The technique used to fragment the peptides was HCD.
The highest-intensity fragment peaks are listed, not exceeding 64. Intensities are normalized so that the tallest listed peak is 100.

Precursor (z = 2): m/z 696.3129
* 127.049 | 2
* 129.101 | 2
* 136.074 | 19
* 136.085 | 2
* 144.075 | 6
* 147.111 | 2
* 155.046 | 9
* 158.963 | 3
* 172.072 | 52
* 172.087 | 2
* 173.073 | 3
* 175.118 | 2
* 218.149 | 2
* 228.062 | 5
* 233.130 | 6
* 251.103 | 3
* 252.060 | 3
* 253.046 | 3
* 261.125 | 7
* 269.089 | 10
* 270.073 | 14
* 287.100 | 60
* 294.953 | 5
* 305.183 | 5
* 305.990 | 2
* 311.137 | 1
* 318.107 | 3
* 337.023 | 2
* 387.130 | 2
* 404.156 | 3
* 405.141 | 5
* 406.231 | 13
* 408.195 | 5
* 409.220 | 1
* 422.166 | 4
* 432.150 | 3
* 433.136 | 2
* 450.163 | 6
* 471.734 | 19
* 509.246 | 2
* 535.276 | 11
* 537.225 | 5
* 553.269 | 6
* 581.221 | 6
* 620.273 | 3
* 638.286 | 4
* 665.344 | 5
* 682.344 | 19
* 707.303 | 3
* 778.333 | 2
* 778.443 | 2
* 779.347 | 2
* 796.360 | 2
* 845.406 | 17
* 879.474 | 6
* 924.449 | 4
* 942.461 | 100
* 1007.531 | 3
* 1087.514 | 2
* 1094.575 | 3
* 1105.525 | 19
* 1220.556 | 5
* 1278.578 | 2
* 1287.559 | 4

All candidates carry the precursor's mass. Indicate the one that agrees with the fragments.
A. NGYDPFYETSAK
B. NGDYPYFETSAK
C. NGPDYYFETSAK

Candidate B. Matched b and y ions by option: 11 for A, 15 for B and 9 for C.

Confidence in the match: secure
Fragment assignments: y1-H2O 129.101, Imm-Y 136.074, a2 144.075, y1 147.111, b2-NH3 155.046, b2 172.072, y2 218.149, int YP-CO 233.130, int YP 261.125, b3-H2O 269.089, b3-NH3 270.073, b3 287.100, y3 305.183, y4 406.231, int PYF 408.195, a4 422.166, b4-H2O 432.150, b4-NH3 433.136, b4 450.163, y8++ 471.734, y5 535.276, y9++ 553.269, int PYFET 638.286, y6 682.344, y7 845.406, y8-H2O 924.449, y8 942.461, y9-H2O 1087.514, y9 1105.525, y10 1220.556